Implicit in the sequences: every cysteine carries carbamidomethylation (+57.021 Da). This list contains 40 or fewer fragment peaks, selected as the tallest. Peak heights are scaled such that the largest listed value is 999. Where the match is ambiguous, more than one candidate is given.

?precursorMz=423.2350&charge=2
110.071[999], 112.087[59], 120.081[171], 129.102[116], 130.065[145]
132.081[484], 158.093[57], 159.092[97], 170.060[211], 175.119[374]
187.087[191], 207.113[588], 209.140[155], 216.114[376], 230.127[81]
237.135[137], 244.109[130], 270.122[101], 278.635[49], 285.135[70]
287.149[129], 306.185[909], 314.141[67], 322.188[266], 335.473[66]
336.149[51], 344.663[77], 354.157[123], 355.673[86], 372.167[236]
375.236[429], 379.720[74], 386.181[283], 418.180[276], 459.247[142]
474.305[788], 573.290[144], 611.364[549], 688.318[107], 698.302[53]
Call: SFHVSLR
Confidence: 99%
Alternative assignments: none found
PTMs: none
Chemical formula: C38H60N12O10
Theoretical neutral mass: 844.4555 Da
Mass error: -0.1 ppm
Intensity explained: 61%
Bond coverage: 5 of 6
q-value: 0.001
Precursor neutral mass: 844.455 Da
Fragment assignments: H immonium 110.071, R-17 immonium 112.087, F immonium 120.081, y(1)-17 158.093, y(1) 175.119, a(2) 207.113, int. HV-28 209.140, int. HV 237.135, int. FH 285.135, y(5)^2+ 306.185, b(3)-18 354.157, b(3) 372.167, y(3) 375.236, y(6)^2+ 379.720, y(4) 474.305, y(5) 611.364

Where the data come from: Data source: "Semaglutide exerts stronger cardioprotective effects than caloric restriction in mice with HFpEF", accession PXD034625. The sample under study is from Mus musculus. Proteins from plasma digested with trypsin, peptides fractionated offline (Dionex Ultimate 3000), separated by Easy-nLC 1200 and measured on Orbitrap Exploris 480 or Q Exactive HF; DDA library runs, DIA for samples. The sample: material: blood plasma. Protease used: trypsin. Fragmented using HCD.